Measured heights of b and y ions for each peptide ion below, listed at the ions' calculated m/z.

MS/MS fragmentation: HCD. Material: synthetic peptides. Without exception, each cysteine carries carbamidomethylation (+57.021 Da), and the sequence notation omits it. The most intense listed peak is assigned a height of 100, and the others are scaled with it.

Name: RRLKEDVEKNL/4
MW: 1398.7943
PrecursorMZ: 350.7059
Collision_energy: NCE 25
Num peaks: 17
132.102 12 y1
157.108 2 b2++
246.145 7 y2
266.824 54 b6+++
277.698 4 b4++
299.847 9 b7+++
342.219 10 b5++
342.861 4 b8+++
374.240 11 y3
385.560 10 b9+++
399.733 100 b6++
423.574 46 b10+++
449.267 14 b7++
503.282 22 y4
513.788 33 b8++
577.836 32 b9++
602.351 2 y5

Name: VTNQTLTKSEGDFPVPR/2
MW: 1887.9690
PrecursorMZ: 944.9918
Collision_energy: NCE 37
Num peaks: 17
175.119 23 y1
201.123 11 b2
272.172 27 y2
315.166 7 b3
443.225 6 b4
468.293 19 y4
544.273 6 b5
615.361 100 y5
723.883 5 y13++
730.388 4 y6
787.410 18 y7
916.452 9 y8
1003.484 53 y9
1131.579 30 y10
1232.627 37 y11
1345.711 22 y12
1446.759 22 y13

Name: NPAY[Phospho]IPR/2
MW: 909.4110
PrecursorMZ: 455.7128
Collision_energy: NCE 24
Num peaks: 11
175.119 2 y1
212.103 10 b2
272.172 31 y2
283.140 4 b3
350.165 7 y5++
385.256 6 y3
398.691 100 y6++
526.170 2 b4
628.285 31 y4
699.323 23 y5
796.375 3 y6

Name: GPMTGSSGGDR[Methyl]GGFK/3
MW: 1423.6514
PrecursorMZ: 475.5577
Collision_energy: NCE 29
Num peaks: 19
147.113 8 y1
155.081 47 b2
286.122 6 b3
289.674 5 y5++
387.170 6 b4
404.209 7 y8++
408.224 1 y4
447.725 22 y9++
491.241 23 y10++
519.752 79 y11++
570.276 100 y12++
578.341 8 y5
635.796 50 y13++
693.368 5 y6
750.389 7 y7
807.411 17 y8
894.443 13 y9
981.475 5 y10
1038.496 7 y11

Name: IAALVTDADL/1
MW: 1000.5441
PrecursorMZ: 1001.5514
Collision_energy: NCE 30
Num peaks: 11
185.128 23 b2
247.129 3 y2
256.166 100 b3
318.166 2 y3
369.250 56 b4
468.318 16 b5
534.241 8 y5
569.366 5 b6
633.309 3 y6
684.393 7 b7
870.457 3 b9

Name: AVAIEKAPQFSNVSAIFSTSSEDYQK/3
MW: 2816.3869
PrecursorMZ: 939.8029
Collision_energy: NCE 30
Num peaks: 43
147.113 10 y1
171.113 44 b2
242.150 57 b3
275.171 13 y2
355.234 20 b4
438.235 23 y3
454.764 3 b9++
484.277 18 b5
528.298 7 b10++
553.262 25 y4
571.814 7 b11++
596.262 2 y10++
612.372 10 b6
628.835 20 b12++
678.370 60 b13++
682.304 14 y5
683.409 50 b7
721.886 7 b14++
757.404 9 b15++
769.336 31 y6
780.461 2 b8
813.946 3 b16++
856.368 38 y7
887.480 2 b17++
908.520 13 b9
957.416 38 y8
1044.448 74 y9
1055.588 12 b10
1068.000 2 y19++
1142.620 9 b11
1167.566 3 y21++
1191.516 100 y10
1232.087 2 y22++
1256.663 12 b12
1288.629 1 y23++
1304.600 31 y11
1324.148 3 y24++
1355.732 6 b13
1375.638 17 y12
1442.764 3 b14
1462.670 31 y13
1513.801 5 b15
1561.738 3 y14

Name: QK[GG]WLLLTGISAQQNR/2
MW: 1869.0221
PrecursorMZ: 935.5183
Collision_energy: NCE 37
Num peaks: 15
175.119 20 y1
289.162 9 y2
371.204 9 b2
417.220 7 y3
545.279 5 y4
557.283 19 b3
616.316 12 y5
703.348 31 y6
816.432 11 y7
873.454 65 y8
974.501 92 y9
1087.585 100 y10
1200.670 75 y11
1313.754 48 y12
1499.833 47 y13

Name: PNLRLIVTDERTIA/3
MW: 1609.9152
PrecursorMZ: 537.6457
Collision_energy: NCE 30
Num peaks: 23
203.139 6 y2
212.103 18 b2
241.148 6 b4++
297.690 25 b5++
354.232 65 b6++
403.766 26 b7++
452.740 6 y8++
454.290 9 b8++
460.288 5 y4
481.288 11 b4
511.803 8 b9++
589.330 47 y5
594.372 35 b5
643.875 6 y11++
654.375 7 b11++
700.417 29 y12++
704.357 49 y6
704.899 18 b12++
707.456 53 b6
757.438 87 y13++
761.441 11 b13++
805.405 100 y7
904.473 34 y8

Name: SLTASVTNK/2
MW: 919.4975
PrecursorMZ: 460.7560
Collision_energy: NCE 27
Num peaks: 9
147.113 23 y1
201.123 37 b2
261.156 7 y2
302.171 6 b3
360.698 7 y7++
362.203 11 y3
548.304 28 y5
619.341 27 y6
720.389 100 y7

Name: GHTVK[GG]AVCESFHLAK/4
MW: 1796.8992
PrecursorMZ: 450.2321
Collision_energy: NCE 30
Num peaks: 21
147.113 32 y1
195.088 70 b2
218.150 26 y2
234.650 6 y4++
296.135 28 b3
319.174 13 b5++
331.234 18 y3
351.700 9 y6++
354.693 10 b6++
395.204 13 b4
468.293 18 y4
496.237 100 y8++
535.280 6 y13+++
545.771 21 y9++
581.290 32 y10++
615.361 14 y5
637.342 11 b5
702.393 47 y6
708.379 12 b6
831.436 39 y7
991.467 37 y8

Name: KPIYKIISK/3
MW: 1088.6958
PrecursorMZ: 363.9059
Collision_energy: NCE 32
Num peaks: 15
147.113 53 y1
226.155 10 b2
230.660 4 y4++
234.145 100 y2
339.239 14 b3
347.229 53 y3
376.239 4 y6++
432.781 4 y7++
460.313 22 y4
481.308 16 y8++
502.302 33 b4
588.408 14 y5
630.397 8 b5
751.471 35 y6
864.555 8 y7

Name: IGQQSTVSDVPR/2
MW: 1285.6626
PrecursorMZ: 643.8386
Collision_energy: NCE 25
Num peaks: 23
171.113 6 b2
175.119 5 y1
272.172 44 y2
299.171 36 b3
371.240 28 y3
427.230 23 b4
486.267 14 y4
494.757 10 y9++
514.262 9 b5
558.786 20 y10++
573.299 68 y5
587.297 17 y11++
615.310 6 b6
672.367 45 y6
714.378 7 b7
773.415 51 y7
801.410 1 b8
860.447 100 y8
916.437 8 b9
988.506 60 y9
1015.505 8 b10
1116.564 4 y10
1173.586 16 y11

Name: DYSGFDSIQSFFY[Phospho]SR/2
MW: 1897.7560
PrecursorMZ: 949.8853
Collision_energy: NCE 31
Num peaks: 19
175.119 10 y1
262.151 14 y2
279.098 29 b2
366.130 8 b3
423.151 6 b4
505.181 33 y3
570.219 11 b5
652.249 39 y4
685.246 2 b6
772.278 4 b7
799.317 34 y5
886.349 100 y6
1014.408 8 y7
1127.492 26 y8
1214.524 46 y9
1329.551 43 y10
1476.620 5 y11
1533.641 9 y12
1620.673 10 y13